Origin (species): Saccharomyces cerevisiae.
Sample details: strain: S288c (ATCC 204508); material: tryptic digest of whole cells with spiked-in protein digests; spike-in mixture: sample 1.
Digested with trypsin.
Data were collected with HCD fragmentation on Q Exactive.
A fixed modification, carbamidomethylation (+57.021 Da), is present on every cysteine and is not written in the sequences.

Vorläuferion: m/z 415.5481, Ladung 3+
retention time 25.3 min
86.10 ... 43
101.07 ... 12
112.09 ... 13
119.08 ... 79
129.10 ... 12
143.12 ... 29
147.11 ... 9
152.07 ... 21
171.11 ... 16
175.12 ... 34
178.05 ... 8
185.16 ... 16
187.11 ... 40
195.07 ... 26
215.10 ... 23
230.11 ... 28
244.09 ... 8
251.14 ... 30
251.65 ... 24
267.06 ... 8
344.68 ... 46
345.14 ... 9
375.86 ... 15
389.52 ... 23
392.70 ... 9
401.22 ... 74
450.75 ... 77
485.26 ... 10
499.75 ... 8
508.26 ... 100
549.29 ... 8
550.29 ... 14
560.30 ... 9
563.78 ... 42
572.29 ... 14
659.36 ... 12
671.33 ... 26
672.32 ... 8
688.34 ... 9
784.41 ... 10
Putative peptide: TQDVLGENGRR (99%)
Elemental formula: C49H85N19O19 | Monoisotopic mass: 1243.6269 Da | Precursor mass error: -3.6 ppm | Matched intensity: 70% | Precursor neutral mass: 1243.622 Da | Residues whose order the peaks leave open: G6-E7, N8-R10
Fragment annotation: {"y9^2": 508.26, "y8^2": 450.75, "y7^2": 401.22, "y6^2": 344.68, "immonium L/I": 86.10, "y10-NH3^2": 563.78, "int. DV-CO": 187.11, "y1": 175.12, "int. LG-CO": 143.12, "b2": 230.11, "y6-NH3": 671.33, "y4^2": 251.65, "int. DV": 215.10, "int. LG": 171.11, "y10^2": 572.29, "immonium R-NH3": 112.09, "immonium Q": 101.07, "y7-NH3": 784.41, "y4-NH3": 485.26, "y6": 688.34, "y7-NH3^2": 392.70, "b3": 345.14, "int. QD": 244.09, "y9-NH3^2": 499.75}